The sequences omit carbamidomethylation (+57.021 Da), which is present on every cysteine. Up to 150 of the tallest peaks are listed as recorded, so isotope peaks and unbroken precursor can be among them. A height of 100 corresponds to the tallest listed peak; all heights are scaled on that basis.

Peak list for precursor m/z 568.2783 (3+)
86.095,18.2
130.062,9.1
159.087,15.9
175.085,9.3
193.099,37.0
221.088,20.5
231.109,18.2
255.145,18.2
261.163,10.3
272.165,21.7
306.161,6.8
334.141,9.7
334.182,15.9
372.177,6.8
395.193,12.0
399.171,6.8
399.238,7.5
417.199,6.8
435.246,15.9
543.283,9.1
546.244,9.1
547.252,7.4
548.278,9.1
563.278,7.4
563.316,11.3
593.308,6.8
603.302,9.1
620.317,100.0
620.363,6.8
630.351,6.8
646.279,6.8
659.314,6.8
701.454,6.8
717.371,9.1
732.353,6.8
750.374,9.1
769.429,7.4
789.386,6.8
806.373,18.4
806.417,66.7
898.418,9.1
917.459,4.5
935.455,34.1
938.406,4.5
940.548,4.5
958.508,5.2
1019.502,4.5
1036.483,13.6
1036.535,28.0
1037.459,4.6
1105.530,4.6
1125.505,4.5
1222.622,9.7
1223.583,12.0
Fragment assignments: 86.10 -> imm(L/I), 193.10 -> a2, 221.09 -> b2, 255.15 -> y2-NH3, 261.16 -> int(LF), 272.17 -> y2, 334.18 -> b3, 395.19 -> y6-NH3 2+, 435.25 -> y3, 548.28 -> int(LFWT), 563.28 -> y4, 603.30 -> y5-NH3, 620.32 -> y5, 750.37 -> b6-H2O, 789.39 -> y6-NH3, 806.37 -> y6, 917.46 -> y7-H2O, 935.46 -> y7, 1036.48 -> y8
First choice: GYLFWTEWGQYPR
Probability: 99%
Molecular formula: C84H107N19O20 | Protein: Prolow-density lipoprotein receptor-related protein 1 (LRP1, Q07954) | Residues: 2020-2032 | Taxon: Homo sapiens | Measured neutral mass: 1701.813 Da

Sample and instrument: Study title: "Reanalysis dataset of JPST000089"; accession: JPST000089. The sample was obtained from Homo sapiens. Conditions of this sample: strain: TIG-120; material: dermal fibroblast cells. Protease: trypsin. Acquired on TripleTOF 5600.